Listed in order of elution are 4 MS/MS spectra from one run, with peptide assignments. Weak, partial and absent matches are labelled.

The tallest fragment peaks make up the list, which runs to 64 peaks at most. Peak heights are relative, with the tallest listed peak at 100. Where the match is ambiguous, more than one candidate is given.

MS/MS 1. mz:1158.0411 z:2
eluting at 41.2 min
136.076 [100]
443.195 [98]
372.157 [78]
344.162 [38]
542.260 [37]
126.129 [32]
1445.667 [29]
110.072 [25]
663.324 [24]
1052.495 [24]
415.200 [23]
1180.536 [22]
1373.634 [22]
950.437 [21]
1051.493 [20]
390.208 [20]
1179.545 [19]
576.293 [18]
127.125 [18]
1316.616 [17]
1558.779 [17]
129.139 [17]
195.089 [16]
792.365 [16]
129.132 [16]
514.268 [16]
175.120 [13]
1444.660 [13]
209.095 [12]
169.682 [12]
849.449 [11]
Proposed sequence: Q[Ammonia-loss]PYAVSELAGHQTSAESWGTGR 65%
Fragment annotation: 175.120 -> y1, 390.208 -> y4, 576.293 -> y5, 663.324 -> y6, 792.365 -> y7, 950.437 -> y9, 1051.493 -> y10, 1179.545 -> y11, 1316.616 -> y12, 1373.634 -> y13, 1444.660 -> y14, 209.095 -> b2, 372.157 -> b3, 443.195 -> b4, 542.260 -> b5, 344.162 -> a3, 415.200 -> a4, 514.268 -> a5, 195.089 -> int. GH, 110.072 -> Imm-H, 136.076 -> Imm-Y, 1052.495 -> y10 isotope

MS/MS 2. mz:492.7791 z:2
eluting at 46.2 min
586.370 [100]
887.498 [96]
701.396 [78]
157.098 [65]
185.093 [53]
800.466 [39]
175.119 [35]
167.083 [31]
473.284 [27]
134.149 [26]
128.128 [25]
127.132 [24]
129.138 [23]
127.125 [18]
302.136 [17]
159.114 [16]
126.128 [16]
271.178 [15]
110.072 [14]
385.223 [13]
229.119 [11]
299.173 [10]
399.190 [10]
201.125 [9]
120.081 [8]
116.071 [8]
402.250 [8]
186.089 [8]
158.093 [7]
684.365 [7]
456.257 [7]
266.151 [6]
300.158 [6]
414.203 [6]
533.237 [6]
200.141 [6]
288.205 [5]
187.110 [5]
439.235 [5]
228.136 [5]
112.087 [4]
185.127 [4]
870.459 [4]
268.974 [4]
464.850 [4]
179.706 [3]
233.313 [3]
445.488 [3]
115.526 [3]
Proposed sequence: PSVDIANIR 99%
PTMs: none
Formula: C42H73N13O14
Calculated monoisotopic mass: 983.5400 Da
Cleavages seen: 8 of 8
Fragment annotation: 175.119 -> y1, 288.205 -> y2, 402.250 -> y3, 473.284 -> y4, 586.370 -> y5, 701.396 -> y6, 800.466 -> y7, 887.498 -> y8, 185.093 -> b2, 399.190 -> b4, 158.093 -> y1-NH3, 271.178 -> y2-NH3, 385.223 -> y3-NH3, 456.257 -> y4-NH3, 684.365 -> y6-NH3, 167.083 -> b2-H2O, 266.151 -> b3-H2O, 157.098 -> a2, 159.114 -> int. SV-CO, 186.089 -> int. AN, 187.110 -> int. SV, 200.141 -> int. NI-CO, 201.125 -> int. DI-CO, 228.136 -> int. NI, 229.119 -> int. DI, 299.173 -> int. IAN, 300.158 -> int. DIA, 302.136 -> int. SVD, 414.203 -> int. DIAN, 112.087 -> Imm-R-NH3

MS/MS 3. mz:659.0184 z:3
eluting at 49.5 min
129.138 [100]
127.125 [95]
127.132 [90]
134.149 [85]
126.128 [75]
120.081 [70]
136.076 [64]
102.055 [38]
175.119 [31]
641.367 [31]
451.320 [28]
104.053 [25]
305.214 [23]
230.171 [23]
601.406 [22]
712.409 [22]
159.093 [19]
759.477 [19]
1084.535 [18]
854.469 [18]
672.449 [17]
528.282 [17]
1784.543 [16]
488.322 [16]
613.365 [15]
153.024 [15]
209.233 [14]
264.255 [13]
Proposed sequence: REIEIAEQDMSALISLR as its M+1 isotope 99%
PTMs: none
Formula: C83H144N24O29S
Calculated monoisotopic mass: 1973.0252 Da
Cleavages seen: 9 of 16
Fragment annotation: 175.119 -> y1, 488.322 -> y4, 601.406 -> y5, 672.449 -> y6, 759.477 -> y7, 528.282 -> b4, 641.367 -> b5, 712.409 -> b6, 1084.535 -> b9, 102.055 -> Imm-E, 104.053 -> Imm-M

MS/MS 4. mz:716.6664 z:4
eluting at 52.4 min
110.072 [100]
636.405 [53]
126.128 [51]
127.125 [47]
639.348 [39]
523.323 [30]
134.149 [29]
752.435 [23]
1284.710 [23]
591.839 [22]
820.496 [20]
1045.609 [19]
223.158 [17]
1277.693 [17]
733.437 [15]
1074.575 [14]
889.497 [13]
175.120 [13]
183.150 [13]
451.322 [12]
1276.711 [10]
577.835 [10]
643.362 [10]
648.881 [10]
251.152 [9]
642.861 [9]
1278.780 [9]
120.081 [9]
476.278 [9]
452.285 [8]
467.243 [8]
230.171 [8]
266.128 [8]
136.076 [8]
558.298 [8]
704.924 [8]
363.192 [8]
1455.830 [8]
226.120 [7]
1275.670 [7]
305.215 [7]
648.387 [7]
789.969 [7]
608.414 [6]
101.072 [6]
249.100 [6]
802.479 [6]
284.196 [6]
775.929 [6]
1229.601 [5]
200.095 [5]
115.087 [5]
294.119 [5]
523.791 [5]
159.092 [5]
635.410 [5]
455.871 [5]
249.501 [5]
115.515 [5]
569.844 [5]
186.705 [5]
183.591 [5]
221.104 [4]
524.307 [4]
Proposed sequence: FRFALPSPQHILGLPIGQHIYLSTR as its M+2 isotope 90%
PTMs: none
Formula: C135H209N37O32
Calculated monoisotopic mass: 2860.5864 Da
Cleavages seen: 7 of 24
Fragment annotation: 175.120 -> y1, 476.278 -> y4, 639.348 -> y5, 752.435 -> y6, 889.497 -> y7, 1074.575 -> y9, 1284.710 -> y11, 642.861 -> y11++, 1276.711 -> b11-H2O, 1277.693 -> b11-NH3, 284.196 -> int. ILG, 101.072 -> Imm-Q, 110.072 -> Imm-H, 120.081 -> Imm-F, 136.076 -> Imm-Y, 643.362 -> y11++ isotope

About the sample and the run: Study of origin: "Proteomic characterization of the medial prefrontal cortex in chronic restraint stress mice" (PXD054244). The sample was obtained from Mus musculus. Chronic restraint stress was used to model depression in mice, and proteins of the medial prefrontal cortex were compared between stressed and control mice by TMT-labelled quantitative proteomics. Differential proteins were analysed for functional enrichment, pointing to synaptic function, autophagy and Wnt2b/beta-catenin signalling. Conditions of this sample: material: medial prefrontal cortex. Protease: trypsin. Instrument | Orbitrap Fusion Lumos.